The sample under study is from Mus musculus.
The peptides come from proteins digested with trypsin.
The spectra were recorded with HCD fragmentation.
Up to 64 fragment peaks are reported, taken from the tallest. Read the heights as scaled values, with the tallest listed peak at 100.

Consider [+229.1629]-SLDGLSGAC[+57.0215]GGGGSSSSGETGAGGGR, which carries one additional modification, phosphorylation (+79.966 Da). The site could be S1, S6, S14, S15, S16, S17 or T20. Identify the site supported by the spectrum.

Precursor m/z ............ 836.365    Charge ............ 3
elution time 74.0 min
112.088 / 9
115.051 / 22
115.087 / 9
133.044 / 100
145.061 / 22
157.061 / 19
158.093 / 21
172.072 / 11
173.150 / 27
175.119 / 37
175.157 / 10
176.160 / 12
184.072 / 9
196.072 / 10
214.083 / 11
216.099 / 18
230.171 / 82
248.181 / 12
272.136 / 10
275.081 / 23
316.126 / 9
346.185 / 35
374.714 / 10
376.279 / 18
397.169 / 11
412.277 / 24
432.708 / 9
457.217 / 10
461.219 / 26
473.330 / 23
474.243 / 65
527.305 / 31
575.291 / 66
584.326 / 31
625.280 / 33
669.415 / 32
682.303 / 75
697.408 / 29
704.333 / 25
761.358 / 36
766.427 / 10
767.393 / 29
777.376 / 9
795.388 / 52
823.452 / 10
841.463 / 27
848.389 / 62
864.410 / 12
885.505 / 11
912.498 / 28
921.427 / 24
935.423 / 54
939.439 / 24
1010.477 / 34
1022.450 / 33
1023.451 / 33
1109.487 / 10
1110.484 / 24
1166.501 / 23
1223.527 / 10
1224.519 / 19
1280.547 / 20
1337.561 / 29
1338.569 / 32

Take b3 at 625.280, b4 at 682.303 and b5 at 795.388: this evidence fits S1 and not S6. S1 accounts for b4 at 682.303, b5 at 795.388 and b8 at 1010.477, which S14 cannot do. On the basis of b4 at 682.303, b5 at 795.388 and b8 at 1010.477, the site that fits is S1, not S15. It is on S1, making the peptide [+229.1629]-S[+79.9663]LDGLSGAC[+57.0215]GGGGSSSSGETGAGGGR.

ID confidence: secure, 99%
Identified fragments: y1 = 175.12, y4 = 346.19, y6 = 474.24, y7 = 575.29, y8 = 704.33, y9 = 761.36, y10 = 848.39, y11 = 935.42, y12 = 1022.45, y13 = 1109.49, y14 = 1166.50, y15 = 1223.53, y16 = 1280.55, y17 = 1337.56, b1 = 397.17, b3 = 625.28, b4 = 682.30, b5 = 795.39, b7 = 939.44, b8 = 1010.48, y1-NH3 = 158.09, y3-NH3 = 272.14, y6-NH3 = 457.22, b2-H3PO4 = 412.28, b3-H3PO4 = 527.31, b4-H3PO4 = 584.33, b5-H3PO4 = 697.41, b5-H2O = 777.38, b6-H2O = 864.41, b7-H3PO4 = 841.46, b7-H2O = 921.43, b8-H3PO4 = 912.50, a5 = 767.39, int(GG) = 115.05, int(SG) = 145.06, int(GGG) = 172.07, int(SGA) = 216.10, int(C[+57.0215]GG) = 275.08, imm R-NH3 = 112.09, imm C(cam) = 133.04, cleaved tag = 230.17, y12 M+1 = 1023.45, y17 M+1 = 1338.57